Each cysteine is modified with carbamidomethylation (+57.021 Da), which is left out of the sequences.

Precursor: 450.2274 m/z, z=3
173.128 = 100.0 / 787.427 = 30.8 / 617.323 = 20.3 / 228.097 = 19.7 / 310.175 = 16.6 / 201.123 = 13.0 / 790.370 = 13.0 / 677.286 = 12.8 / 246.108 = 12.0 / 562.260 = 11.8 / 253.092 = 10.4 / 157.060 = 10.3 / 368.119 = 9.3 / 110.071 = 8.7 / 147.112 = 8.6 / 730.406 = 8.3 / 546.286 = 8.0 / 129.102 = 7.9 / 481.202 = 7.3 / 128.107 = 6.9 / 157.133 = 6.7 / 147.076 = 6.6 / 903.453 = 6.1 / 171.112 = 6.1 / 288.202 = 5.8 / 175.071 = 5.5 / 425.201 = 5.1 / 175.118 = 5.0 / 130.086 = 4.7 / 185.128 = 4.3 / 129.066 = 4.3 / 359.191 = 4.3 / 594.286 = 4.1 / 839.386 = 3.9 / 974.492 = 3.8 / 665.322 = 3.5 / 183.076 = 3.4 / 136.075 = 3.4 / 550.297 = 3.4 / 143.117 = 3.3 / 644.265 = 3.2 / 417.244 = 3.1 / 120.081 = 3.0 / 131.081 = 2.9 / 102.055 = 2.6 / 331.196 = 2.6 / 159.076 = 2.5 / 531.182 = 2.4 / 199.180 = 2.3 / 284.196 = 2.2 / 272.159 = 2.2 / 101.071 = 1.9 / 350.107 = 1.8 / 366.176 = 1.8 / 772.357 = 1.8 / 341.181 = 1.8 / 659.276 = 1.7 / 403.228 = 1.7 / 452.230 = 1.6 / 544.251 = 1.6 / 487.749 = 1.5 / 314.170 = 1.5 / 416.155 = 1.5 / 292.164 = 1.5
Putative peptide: SLSSALIDHDYK (90%)
Mods: none; Formula: C59H93N15O21; Share of listed intensity explained: 70%; Backbone bonds with an ion: 9 of 11; Stretches of unproven order: S1-L2
Annotation:
mz,ion
110.071,imm(H)
129.102,y(1)-H2O+
130.086,y(1)-NH3+
131.081,internal-SA-CO
136.075,imm(Y)
147.076,y(2)-NH3++
147.112,y(1)+
157.060,internal-SS-H2O
157.133,internal-AL-CO
159.076,internal-SA
173.128,a(2)+
175.071,internal-SS
185.128,internal-AL
201.123,b(2)+
228.097,internal-SSA-H2O
246.108,internal-SSA
253.092,internal-DH
272.159,internal-SAL
292.164,y(2)-H2O+
310.175,y(2)+
359.191,internal-LSSA
366.176,internal-IDH
368.119,internal-DHD
416.155,internal-HDY
425.201,y(3)+
452.230,y(7)++
481.202,internal-IDHD
487.749,y(8)++
531.182,internal-DHDY
544.251,y(4)-H2O+
562.260,y(4)+
659.276,y(5)-H2O+
677.286,y(5)+
772.357,y(6)-H2O+
790.370,y(6)+
903.453,y(7)+
974.492,y(8)+

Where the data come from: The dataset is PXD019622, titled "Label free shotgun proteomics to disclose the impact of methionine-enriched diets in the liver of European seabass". Sample source (organism): Dicentrarchus labrax. Experimental condition: material: liver; time: 85 days of feeding. Digest: trypsin. Acquisition was done on Q Exactive.